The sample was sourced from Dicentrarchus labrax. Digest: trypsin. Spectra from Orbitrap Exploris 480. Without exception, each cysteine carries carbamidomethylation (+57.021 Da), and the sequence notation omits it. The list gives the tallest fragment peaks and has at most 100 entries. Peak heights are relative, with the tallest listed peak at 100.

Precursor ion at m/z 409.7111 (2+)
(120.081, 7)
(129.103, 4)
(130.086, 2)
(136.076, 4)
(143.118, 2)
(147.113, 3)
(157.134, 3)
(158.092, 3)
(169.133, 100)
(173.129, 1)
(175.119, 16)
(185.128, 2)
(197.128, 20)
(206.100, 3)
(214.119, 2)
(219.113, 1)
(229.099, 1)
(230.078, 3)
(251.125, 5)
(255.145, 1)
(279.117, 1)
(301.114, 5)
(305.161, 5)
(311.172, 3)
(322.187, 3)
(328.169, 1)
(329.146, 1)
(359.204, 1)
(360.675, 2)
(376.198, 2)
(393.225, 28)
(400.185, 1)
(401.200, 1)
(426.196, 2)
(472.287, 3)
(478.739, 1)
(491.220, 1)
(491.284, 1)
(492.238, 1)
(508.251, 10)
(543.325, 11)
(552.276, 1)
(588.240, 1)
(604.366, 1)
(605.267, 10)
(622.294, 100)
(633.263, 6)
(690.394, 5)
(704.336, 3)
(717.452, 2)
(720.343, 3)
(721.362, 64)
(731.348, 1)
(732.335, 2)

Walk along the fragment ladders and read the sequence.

With a charge of 2+, the precursor at m/z 409.7111 amounts to 817.408 Da as a neutral molecule.

Reading the y ions from the C-terminus, with water plus a proton (19.018) as the start:
y1 175.119: +156.101 = R
y2 322.187: +147.068 = F
y3 393.225: +71.038 = A
y4 508.251: +115.026 = D
y5 622.294: +114.043 = N
y6 721.362: +99.068 = V
End of the y ladder to MH+: 97.05 = P

b series, N-terminal end first, starting from the mass of a proton (1.007):
b2 197.128: +196.121 = a gap that could be P + V
b3 311.172: +114.044 = N
b4 426.196: +115.024 = D
Remaining mass between the last b ion and MH+ - H2O: 374.21 = an unread stretch

PVNDAFR is the matched peptide, and its calculated mass is 817.408 Da.

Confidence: high, 99%
Annotated peaks:
* 622.294 = y5
* 169.133 = a2
* 721.362 = y6
* 393.225 = y3
* 197.128 = b2
* 175.119 = y1
* 508.251 = y4
* 605.267 = y5-NH3
* 120.081 = immonium F
* 305.161 = y2-NH3
* 301.114 = int. NDA
* 704.336 = y6-NH3
* 158.092 = y1-NH3
* 230.078 = int. ND
* 311.172 = b3
* 322.187 = y2
* 376.198 = y3-NH3
* 426.196 = b4
* 214.119 = int. VN
* 401.200 = p-NH3²⁺
* 491.220 = y4-NH3
* 219.113 = int. AF
* 329.146 = int. VND
* 400.185 = int. VNDA